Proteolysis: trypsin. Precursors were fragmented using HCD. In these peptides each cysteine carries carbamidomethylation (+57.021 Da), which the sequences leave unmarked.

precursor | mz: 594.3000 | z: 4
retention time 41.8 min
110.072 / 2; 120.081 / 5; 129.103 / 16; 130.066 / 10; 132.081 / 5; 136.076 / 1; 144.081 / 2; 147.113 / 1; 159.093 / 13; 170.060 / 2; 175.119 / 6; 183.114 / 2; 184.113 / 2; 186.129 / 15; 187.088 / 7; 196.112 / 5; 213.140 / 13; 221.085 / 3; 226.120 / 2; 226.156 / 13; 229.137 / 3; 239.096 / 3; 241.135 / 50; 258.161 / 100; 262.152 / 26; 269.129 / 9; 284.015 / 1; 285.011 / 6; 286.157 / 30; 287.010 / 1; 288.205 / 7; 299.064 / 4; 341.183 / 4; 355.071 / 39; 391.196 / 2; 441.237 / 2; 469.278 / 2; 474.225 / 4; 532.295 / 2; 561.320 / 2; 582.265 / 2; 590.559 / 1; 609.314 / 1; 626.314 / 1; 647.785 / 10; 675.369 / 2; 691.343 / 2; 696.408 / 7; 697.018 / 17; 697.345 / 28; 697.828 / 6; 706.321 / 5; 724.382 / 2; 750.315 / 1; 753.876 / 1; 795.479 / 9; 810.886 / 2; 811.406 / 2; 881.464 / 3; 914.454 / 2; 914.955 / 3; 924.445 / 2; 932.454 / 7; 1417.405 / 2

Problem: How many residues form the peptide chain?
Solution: Number of residues: 18.

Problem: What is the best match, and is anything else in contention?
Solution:
#1 WVPKDKNLVMWRDWEESR (99%)

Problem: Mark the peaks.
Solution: W immonium at 159.093, y1 at 175.119, int PK at 226.156, a2 at 258.161, y2 at 262.152, b2 at 286.157, int PKD at 341.183, y3 at 391.196, int PKDK at 469.278, b9-NH3^2 at 532.295, y8^2 at 582.265, b5-NH3 at 609.314, y9^2 at 647.785, int PKDKNL at 696.408, y16^3 at 697.018, y5 at 706.321, y11^2 at 753.876, y12^2 at 810.886, y14^2 at 932.454